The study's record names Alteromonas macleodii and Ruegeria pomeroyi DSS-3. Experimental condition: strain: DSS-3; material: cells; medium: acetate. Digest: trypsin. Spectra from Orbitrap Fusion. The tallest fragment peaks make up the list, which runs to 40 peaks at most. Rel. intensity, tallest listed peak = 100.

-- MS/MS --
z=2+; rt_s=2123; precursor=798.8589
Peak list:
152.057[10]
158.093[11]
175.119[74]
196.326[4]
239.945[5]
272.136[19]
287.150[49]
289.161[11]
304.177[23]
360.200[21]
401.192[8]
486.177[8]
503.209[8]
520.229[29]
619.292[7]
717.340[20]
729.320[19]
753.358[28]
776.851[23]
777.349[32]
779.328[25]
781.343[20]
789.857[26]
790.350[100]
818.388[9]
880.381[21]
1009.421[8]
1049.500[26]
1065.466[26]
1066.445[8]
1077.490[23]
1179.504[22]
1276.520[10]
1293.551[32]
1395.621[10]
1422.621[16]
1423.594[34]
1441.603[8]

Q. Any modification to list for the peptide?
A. Yes. Modification entry: carbamidomethylation on C8 and carbamidomethylation on C10.

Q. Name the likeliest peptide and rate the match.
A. FRNNGQTC(+57.02)VC(+57.02)ANR, secure, 99%

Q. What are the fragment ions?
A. 790.350 (prec-NH3^2), 175.119 (y(1)), 287.150 (b(2)-NH3), 1293.551 (y(11)), 520.229 (y(4)), 1065.466 (y(9)), 789.857 (prec-H2O^2), 1049.500 (a(9)), 779.328 (y(6)), 1077.490 (b(9)), 304.177 (b(2)), 1179.504 (y(10)), 360.200 (y(3)), 880.381 (y(7)), 717.340 (b(6)), 272.136 (y(2)-NH3), 1422.621 (b(12)), 158.093 (y(1)-NH3), 289.161 (y(2)), 1276.520 (y(11)-NH3), 818.388 (b(7)), 503.209 (y(4)-NH3), 401.192 (b(3)-NH3), 619.292 (y(5))